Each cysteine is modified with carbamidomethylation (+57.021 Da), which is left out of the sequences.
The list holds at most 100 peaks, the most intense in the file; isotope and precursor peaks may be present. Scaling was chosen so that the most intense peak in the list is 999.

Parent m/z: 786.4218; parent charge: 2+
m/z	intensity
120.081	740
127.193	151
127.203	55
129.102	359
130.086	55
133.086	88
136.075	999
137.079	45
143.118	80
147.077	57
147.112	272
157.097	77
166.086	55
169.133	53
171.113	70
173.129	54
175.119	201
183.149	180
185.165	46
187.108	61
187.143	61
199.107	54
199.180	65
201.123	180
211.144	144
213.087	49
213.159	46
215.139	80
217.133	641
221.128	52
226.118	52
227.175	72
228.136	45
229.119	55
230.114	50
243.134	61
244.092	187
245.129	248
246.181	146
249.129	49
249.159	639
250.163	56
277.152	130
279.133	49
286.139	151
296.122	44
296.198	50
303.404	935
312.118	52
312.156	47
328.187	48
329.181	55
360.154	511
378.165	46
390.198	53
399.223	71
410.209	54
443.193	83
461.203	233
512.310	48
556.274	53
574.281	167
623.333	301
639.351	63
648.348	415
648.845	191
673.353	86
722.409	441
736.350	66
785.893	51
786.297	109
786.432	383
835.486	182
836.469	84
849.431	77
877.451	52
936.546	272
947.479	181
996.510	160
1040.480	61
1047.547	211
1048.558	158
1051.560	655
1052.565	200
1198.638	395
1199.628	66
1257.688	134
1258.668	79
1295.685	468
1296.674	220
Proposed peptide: YLPFDTIVTFEVK
Confidence in the match: 99%
Close rivals: -
PTMs: none; Formula: C77H114N14O21; Monoisotopic mass: 1570.8283 Da; Error: +0.5 ppm; Cleavages seen: 9 of 12; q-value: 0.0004; Precursor neutral mass: 1570.829 Da
Peak assignments: 120.08 (immonium F), 129.10 (y1-H2O+), 130.09 (y1-NH3+), 136.08 (immonium Y), 137.08 (immonium Y M+1), 147.11 (y1+), 173.13 (internal VT-CO), 183.15 (internal LP-CO), 185.17 (internal IV-CO), 187.14 (internal TI-CO), 201.12 (internal VT), 211.14 (internal LP), 213.16 (internal IV), 215.14 (internal TI), 217.13 (internal PF-CO), 229.12 (internal EV), 245.13 (internal PF), 246.18 (y2+), 249.16 (a2+), 250.16 (a2+ M+1), 277.15 (b2+), 360.15 (internal PFD), 378.17 (internal TFE), 461.20 (internal PFDT), 623.33 (y5+), 639.35 (y11-H2O++), 648.35 (y11++), 648.85 (y11++ M+1), 673.35 (internal PFDTIV), 722.41 (y6+), 835.49 (y7+), 936.55 (y8+), 1051.56 (y9+), 1052.57 (y9+ M+1), 1198.64 (y10+), 1295.69 (y11+)

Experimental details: Protease: trypsin. Fragmentation = HCD.